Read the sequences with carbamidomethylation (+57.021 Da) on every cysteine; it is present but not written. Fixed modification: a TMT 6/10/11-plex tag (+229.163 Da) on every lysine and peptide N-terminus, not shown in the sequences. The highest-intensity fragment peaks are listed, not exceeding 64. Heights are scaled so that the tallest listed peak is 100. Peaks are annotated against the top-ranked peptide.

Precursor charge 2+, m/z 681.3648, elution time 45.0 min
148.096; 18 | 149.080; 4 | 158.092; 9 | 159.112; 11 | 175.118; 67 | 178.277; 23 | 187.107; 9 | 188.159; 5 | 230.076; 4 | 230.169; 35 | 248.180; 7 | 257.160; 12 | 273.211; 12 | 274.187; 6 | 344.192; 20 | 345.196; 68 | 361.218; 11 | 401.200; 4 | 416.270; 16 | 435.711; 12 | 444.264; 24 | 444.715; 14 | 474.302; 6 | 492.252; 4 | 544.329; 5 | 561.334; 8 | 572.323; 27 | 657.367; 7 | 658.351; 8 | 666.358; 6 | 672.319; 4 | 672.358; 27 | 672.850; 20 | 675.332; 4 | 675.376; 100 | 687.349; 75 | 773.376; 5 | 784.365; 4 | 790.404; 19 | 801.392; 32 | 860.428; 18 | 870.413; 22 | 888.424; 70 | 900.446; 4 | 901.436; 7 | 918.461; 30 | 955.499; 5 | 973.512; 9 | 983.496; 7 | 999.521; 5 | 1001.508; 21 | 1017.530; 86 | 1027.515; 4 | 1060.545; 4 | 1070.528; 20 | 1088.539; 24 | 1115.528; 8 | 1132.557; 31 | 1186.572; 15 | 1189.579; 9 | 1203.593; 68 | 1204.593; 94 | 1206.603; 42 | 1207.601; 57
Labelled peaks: 675.376 [y6], 1017.530 [y9], 687.349 [b4], 888.424 [b6], 345.196 [b1], 175.118 [y1], 230.169 [cleaved tag], 801.392 [b5], 918.461 [y8], 572.323 [b3], 672.358 [parent-H2O^2], 444.264 [b2], 1088.539 [b8], 870.413 [b6-H2O], 1001.508 [b7], 1070.528 [b8-H2O], 344.192 [y3-NH3], 672.850 [parent-NH3^2], 790.404 [y7], 860.428 [a6], 416.270 [a2], 257.160 [y2-NH3], 361.218 [y3], 159.112 [internal SV-CO], 973.512 [a7], 187.107 [internal SV], 158.092 [y1-NH3], 658.351 [y6-NH3], 561.334 [y5], 983.496 [b7-H2O], 901.436 [y8-NH3], 657.367 [y6-H2O], 274.187 [y2], 474.302 [y4], 544.329 [a3], 773.376 [y7-NH3], 999.521 [y9-H2O], 784.365 [b5-NH3], 1060.545 [a8], 900.446 [y8-H2O], 230.076 [internal DN]
Rank 1: DVQDNSISVR (confident, 99%)
PTMs: only the fixed ones; Explained intensity: 68%; Backbone bonds with an ion: 9 of 9; Neutral mass: 1360.715 Da

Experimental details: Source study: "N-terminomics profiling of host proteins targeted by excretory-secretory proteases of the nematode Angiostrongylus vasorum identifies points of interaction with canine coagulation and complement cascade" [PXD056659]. Organisms in this study: Canis lupus familiaris and Angiostrongylus vasorum. ProteoMiner enrichment, reduction/alkylation, TMT10plex N-terminal labelling, pooling, trypsin digestion, HPG-ALD polymer negative selection (TAILS), C18 cleanup; nanoLC C18 Orbitrap Fusion Lumos DDA, HCD, positive mode. Sample details: material: serum; health: healthy; tmt channels: Angiostrongylus vasorum ESP-treated and PBS control, 5 dogs each; extract: post-polymer N-terminal peptides (TAILS). The digestion used trypsin. Tandem mass spectra were obtained on Orbitrap Fusion Lumos by means of HCD fragmentation.